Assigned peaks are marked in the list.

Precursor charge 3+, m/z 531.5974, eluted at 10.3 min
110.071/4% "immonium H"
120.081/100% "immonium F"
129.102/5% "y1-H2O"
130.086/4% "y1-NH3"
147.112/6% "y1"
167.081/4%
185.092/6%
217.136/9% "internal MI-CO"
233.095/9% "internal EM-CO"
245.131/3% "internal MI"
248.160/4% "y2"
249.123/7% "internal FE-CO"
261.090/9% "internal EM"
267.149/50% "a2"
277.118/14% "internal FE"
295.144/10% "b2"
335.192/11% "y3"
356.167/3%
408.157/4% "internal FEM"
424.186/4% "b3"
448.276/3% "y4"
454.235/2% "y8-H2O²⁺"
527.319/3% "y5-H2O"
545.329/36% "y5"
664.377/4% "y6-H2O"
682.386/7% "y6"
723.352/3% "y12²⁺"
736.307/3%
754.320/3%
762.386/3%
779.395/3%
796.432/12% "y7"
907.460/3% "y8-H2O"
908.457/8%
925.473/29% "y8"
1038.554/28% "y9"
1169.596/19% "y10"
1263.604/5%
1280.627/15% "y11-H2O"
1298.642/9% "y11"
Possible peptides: {"FFEMIENHPLSTK": "99%"}
Molecular formula: C73H109N17O21S
Cleavages seen: 12 of 12
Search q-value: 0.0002
Observed mass: 1591.770 Da

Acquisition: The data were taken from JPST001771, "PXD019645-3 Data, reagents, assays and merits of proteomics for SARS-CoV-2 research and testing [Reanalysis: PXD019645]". Sample details: material: cells. Digestion protease: trypsin. Acquisition was done on Orbitrap Fusion Lumos.